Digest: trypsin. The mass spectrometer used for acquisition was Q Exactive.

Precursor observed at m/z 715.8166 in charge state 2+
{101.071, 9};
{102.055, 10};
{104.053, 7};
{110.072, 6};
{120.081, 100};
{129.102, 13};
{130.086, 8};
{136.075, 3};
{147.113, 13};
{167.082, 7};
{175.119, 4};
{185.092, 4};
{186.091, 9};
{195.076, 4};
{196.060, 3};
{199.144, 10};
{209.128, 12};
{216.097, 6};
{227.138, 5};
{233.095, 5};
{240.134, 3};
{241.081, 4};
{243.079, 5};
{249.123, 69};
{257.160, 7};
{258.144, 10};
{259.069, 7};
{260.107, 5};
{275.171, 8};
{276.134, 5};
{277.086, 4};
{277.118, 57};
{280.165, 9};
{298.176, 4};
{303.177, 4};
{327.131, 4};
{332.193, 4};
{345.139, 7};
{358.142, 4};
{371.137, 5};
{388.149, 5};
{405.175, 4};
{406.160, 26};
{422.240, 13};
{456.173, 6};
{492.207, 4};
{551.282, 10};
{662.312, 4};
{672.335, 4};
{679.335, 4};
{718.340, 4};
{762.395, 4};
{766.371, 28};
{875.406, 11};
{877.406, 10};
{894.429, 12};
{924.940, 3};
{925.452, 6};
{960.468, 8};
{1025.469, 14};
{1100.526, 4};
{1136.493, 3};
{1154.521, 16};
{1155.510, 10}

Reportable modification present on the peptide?
None.

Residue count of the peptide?
It has 11 residues.

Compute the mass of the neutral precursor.
The m/z less the proton mass (1.00728), all multiplied by 2, is 1429.619 Da.

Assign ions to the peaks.
  101.071 Q immonium
  102.055 E immonium
  104.053 M immonium
  120.081 F immonium
  129.102 y1-18
  130.086 y1-17
  147.113 y1
  216.097 QS internal
  249.123 a2
  257.160 y2-18
  258.144 y2-17
  260.107 MQ internal
  275.171 y2
  276.134 FQ internal
  277.118 b2
  327.131 SQE-18 internal
  345.139 SQE internal
  388.149 b3-18
  405.175 QEF internal
  406.160 b3
  422.240 y3
  492.207 SQEF internal
  551.282 y4
  662.312 y5-17
  679.335 y5
  766.371 y6
  877.406 y7-17
  894.429 y7
  1025.469 y8
  1136.493 y9-18
  1154.521 y9

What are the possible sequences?
FEEMQSQEFQK - very high

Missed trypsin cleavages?
Missed cleavages: none.

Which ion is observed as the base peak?
At m/z 120.081: F immonium, corresponding to the immonium ion of phenylalanine.

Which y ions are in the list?
y1, y2, y3, y4, y5, y6, y7, y8 and y9.